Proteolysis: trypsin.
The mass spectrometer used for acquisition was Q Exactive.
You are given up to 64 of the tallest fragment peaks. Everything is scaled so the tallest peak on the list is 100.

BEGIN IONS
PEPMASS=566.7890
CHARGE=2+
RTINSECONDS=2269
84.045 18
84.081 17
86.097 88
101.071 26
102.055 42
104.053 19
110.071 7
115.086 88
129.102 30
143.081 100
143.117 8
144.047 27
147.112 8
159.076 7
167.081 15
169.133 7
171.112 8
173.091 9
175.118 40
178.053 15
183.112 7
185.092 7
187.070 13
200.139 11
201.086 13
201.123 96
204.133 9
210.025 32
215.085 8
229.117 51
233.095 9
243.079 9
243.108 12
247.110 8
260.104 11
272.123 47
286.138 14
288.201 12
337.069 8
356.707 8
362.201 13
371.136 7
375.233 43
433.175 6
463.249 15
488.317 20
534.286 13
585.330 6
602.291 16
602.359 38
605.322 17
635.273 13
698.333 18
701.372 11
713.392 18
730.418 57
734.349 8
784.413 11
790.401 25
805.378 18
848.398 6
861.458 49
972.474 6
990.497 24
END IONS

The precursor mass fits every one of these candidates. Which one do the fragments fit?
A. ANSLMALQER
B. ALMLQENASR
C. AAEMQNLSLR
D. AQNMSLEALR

Answer: C (AAEMQNLSLR). Ion matches (b and y): 2 for A, 1 for B, 10 for C and 2 for D.

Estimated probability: 99%
Annotation:
ion	m/z
immonium E-H2O	84.05
immonium L/I	86.10
immonium Q	101.07
immonium E	102.06
immonium M	104.05
a2	115.09
b2	143.08
internal AE-CO	173.09
y1	175.12
internal LS-H2O	183.11
internal AE	201.09
internal LS	201.12
internal QN	243.11
internal MQ	260.10
b3	272.12
y2	288.20
y6-H2O++	356.71
y3	375.23
y4	488.32
y5-NH3	585.33
y5	602.36
y6-NH3	713.39
y6	730.42
y7	861.46
y8	990.50
Looks chimeric with: DLLGQAATGTGK/2 at m/z 566.30, with y1 147.11, y2 204.13, b2 229.12, y4 362.20, y5 463.25, y6 534.29, y7 605.32, y9 790.40